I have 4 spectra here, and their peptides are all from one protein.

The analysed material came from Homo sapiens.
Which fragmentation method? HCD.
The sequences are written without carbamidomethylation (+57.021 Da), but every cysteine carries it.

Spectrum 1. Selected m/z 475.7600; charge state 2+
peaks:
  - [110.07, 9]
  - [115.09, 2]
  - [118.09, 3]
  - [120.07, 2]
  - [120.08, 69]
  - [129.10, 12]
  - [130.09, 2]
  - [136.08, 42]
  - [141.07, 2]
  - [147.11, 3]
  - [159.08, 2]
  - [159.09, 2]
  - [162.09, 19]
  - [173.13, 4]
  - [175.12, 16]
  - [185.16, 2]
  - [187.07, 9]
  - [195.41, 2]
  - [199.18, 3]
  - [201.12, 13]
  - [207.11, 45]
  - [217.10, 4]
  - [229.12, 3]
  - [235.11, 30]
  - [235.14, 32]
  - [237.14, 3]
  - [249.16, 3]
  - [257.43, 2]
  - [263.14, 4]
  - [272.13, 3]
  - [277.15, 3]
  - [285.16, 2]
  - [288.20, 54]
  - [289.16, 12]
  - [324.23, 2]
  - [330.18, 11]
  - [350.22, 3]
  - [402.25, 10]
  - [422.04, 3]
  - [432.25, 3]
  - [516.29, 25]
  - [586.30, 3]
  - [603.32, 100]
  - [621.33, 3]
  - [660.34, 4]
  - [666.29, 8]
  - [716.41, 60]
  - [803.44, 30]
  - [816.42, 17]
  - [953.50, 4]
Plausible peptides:
- FSISNINR [90%]
Peak labels: 120.08 [immonium F], 173.13 [internal SI-CO], 175.12 [y1+], 201.12 [internal SI], 207.11 [a2+], 217.10 [b2-H2O+], 235.11 [b2+], 272.13 [y2-NH3+], 289.16 [y2+], 330.18 [b3-H2O+], 402.25 [y3+], 516.29 [y4+], 586.30 [y5-NH3+], 603.32 [y5+], 716.41 [y6+], 803.44 [y7+]

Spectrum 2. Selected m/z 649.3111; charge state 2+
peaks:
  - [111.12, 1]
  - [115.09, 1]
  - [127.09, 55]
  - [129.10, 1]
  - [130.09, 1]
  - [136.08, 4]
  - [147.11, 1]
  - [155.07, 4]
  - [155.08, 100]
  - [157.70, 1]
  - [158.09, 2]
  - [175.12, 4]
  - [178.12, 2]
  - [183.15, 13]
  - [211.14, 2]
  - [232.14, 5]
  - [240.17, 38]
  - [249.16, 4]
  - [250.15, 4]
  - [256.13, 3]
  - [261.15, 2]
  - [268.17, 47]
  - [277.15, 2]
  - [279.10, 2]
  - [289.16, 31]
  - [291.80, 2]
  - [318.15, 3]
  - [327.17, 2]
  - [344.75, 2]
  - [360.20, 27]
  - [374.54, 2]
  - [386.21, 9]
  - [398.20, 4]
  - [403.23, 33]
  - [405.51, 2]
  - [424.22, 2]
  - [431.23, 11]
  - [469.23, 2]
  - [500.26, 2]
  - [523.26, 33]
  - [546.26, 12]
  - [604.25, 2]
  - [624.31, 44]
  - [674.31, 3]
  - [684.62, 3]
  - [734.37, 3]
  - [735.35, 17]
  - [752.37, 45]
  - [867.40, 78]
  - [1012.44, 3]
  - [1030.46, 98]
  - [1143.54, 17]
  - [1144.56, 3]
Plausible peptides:
- GPIYDQTYAGGR [99%]
Peak labels: 127.09 [a2+], 136.08 [immonium Y], 155.08 [b2+], 158.09 [y1-NH3+], 175.12 [y1+], 183.15 [internal PI-CO], 211.14 [internal PI], 232.14 [y2+], 240.17 [a3+], 249.16 [internal IY-CO], 250.15 [b3-H2O+], 268.17 [b3+], 277.15 [internal IY], 279.10 [internal YD], 289.16 [y3+], 360.20 [y4+], 403.23 [a4+], 431.23 [b4+], 523.26 [y5+], 546.26 [b5+], 624.31 [y6+], 674.31 [b6+], 735.35 [y7-NH3+], 752.37 [y7+], 867.40 [y8+], 1012.44 [y9-H2O+], 1030.46 [y9+], 1143.54 [y10+]

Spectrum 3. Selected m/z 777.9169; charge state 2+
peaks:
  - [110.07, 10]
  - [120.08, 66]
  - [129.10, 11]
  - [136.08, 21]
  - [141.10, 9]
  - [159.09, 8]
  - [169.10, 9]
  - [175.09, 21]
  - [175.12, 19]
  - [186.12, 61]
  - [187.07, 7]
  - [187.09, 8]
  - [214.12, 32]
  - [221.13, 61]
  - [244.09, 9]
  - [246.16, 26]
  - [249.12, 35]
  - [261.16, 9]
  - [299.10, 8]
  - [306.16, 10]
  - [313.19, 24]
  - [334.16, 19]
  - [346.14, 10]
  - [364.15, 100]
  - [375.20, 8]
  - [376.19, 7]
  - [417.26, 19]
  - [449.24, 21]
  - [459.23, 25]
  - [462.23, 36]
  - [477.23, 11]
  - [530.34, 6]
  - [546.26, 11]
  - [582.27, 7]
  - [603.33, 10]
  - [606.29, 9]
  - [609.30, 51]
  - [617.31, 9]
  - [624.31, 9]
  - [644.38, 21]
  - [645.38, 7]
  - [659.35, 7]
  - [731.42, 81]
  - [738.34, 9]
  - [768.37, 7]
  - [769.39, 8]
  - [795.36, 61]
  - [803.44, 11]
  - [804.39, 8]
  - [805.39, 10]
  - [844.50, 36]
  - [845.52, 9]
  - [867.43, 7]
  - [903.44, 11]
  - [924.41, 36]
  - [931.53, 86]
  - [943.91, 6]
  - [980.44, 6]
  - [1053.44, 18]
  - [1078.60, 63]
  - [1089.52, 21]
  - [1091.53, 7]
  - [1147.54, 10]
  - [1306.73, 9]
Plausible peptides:
- TFDLFSISNINRK [99%]
Peak labels: 120.08 [immonium F], 129.10 [y1-H2O+], 221.13 [a2+], 249.12 [b2+], 261.16 [internal LF], 346.14 [b3-H2O+], 364.15 [b3+], 376.19 [internal FDL], 417.26 [y3+], 449.24 [a4+], 459.23 [b4-H2O+], 477.23 [b4+], 530.34 [y4+], 606.29 [b5-H2O+], 624.31 [b5+], 644.38 [y5+], 731.42 [y6+], 844.50 [y7+], 931.53 [y8+], 1078.60 [y9+]

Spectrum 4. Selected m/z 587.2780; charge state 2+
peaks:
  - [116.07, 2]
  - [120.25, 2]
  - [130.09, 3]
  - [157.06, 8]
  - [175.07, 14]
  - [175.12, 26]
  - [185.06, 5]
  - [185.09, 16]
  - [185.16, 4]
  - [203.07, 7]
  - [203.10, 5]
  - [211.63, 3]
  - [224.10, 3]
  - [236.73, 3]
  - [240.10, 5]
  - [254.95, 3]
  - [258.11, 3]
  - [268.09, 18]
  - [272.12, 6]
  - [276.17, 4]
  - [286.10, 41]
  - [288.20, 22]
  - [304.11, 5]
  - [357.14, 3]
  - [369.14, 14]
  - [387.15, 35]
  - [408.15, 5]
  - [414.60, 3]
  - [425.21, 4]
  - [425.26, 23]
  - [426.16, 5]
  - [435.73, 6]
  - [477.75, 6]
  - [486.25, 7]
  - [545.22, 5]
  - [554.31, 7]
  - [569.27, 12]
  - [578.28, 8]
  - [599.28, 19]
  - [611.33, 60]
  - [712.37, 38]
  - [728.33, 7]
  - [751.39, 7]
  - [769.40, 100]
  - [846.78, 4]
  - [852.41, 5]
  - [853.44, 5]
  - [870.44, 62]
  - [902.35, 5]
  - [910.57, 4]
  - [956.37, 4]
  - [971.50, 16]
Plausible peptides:
- N(+0.98)STTGTGEHLR [99%]
Peak labels: 175.07 [a2+], 175.12 [y1+], 185.06 [b2-H2O+], 185.09 [internal TT-H2O], 203.07 [b2+], 203.10 [internal TT], 286.10 [b3-H2O+], 288.20 [y2+], 304.11 [b3+], 387.15 [b4-H2O+], 425.26 [y3+], 435.73 [y8++], 486.25 [y9++], 545.22 [b6-H2O+], 554.31 [y4+], 578.28 [parent-H2O++], 611.33 [y5+], 712.37 [y6+], 751.39 [y7-H2O+], 769.40 [y7+], 870.44 [y8+], 971.50 [y9+]

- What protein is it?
  Thrombospondin-2 (THBS2, P35442).

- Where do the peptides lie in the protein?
  TFDLFSISNINRK (26-38), FSISNINR (30-37), NSTTGTGEHLR (1069-1079), GPIYDQTYAGGR (1138-1149).

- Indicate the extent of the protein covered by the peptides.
  36 of 1172 residues, which is 3%.